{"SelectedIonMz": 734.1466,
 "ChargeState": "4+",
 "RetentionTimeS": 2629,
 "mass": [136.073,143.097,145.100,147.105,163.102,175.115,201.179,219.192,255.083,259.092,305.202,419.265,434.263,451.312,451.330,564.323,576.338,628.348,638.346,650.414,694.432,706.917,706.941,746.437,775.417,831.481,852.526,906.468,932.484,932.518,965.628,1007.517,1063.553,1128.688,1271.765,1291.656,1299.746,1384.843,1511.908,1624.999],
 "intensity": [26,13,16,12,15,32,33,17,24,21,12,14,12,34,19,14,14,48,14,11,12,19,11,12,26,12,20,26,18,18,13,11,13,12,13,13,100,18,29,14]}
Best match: [iTRAQ8plex]-K[iTRAQ8plex]DLYGNIVLSGGTTMFPGIADR (confidence 0.99)
Molecular formula: C117[13C]14H213N33[15N]2O38S
Calculated mass: 2932.5942 Da
Error: -12.6 ppm
Backbone bonds with an ion: 11 of 21
Stretches of unproven order: K1-D2, G5-N6, S10-T13, P17-R22
Peak annotations: {"y6": 628.35, "y7": 775.42, "y8": 906.47, "y9": 1007.52, "b2": 852.53, "b3": 965.63, "b4": 1128.69, "b6": 1299.75, "b7^2": 706.92, "b8": 1511.91, "b9": 1625.00, "a6": 1271.77, "Y immonium": 136.07}

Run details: The sample was obtained from Arachis hypogaea. Sample conditions: run type: fraction series; material: shell; extract: high-pH reversed-phase peptide fraction; itraq channels: mixed treatment conditions. The protease used was trypsin. MS used: TripleTOF 5600.